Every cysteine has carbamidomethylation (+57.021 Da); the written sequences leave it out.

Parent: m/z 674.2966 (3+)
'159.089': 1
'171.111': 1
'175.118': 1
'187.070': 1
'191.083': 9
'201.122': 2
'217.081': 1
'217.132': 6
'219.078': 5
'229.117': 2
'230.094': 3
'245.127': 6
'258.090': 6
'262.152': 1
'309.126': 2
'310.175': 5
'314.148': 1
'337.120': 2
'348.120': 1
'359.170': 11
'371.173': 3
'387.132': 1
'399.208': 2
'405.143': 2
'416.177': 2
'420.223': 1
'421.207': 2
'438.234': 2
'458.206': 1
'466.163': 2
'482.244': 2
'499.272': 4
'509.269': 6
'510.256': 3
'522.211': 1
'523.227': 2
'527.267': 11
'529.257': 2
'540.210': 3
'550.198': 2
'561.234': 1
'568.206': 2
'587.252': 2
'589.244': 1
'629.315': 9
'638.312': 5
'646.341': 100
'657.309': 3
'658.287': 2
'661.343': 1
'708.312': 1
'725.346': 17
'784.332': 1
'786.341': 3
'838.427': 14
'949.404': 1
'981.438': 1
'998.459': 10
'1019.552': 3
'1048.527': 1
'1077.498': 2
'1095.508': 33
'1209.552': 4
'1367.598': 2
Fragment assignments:
| m/z | ion |
|---|---|
| 310.175 | y(2) |
| 438.234 | y(3) |
| 509.269 | y(4) |
| 638.312 | y(5) |
| 725.346 | y(6) |
| 838.427 | y(7) |
| 998.459 | y(8) |
| 1095.508 | y(9) |
| 1209.552 | y(10) |
| 219.078 | b(2) |
| 348.120 | b(3) |
| 405.143 | b(4) |
| 568.206 | b(5) |
| 420.223 | y(3)-H2O |
| 421.207 | y(3)-NH3 |
| 708.312 | y(6)-NH3 |
| 981.438 | y(8)-NH3 |
| 1077.498 | y(9)-H2O |
| 387.132 | b(4)-H2O |
| 550.198 | b(5)-H2O |
| 191.083 | a(2) |
| 540.210 | a(5) |
| 359.170 | internal PFN |
| 371.173 | internal PCL |
| 416.177 | internal SEAQ |
| 458.206 | internal PCLS |
| 658.287 | internal PCLSEA |
Call: SMEGYPFNPCLSEAQYK
How sure: high, 99%
Chemical formula: C89H129N21O29S2 | Protein match: arginine kinase (g.35283, A0A1B6EIN3) | Precursor neutral mass: 2019.868 Da | Residues the ladder does not order: S1-M2, P6-F7, Y16-K17

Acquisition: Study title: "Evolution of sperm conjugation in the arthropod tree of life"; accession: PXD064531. The sample: organism: Cuerna striata; material: spermatostyles (pooled from several males); extract: SDS-PAGE gel slice, in-gel tryptic digest; fraction: gel slice 2. Digested with trypsin. Data were collected on Orbitrap Fusion Lumos.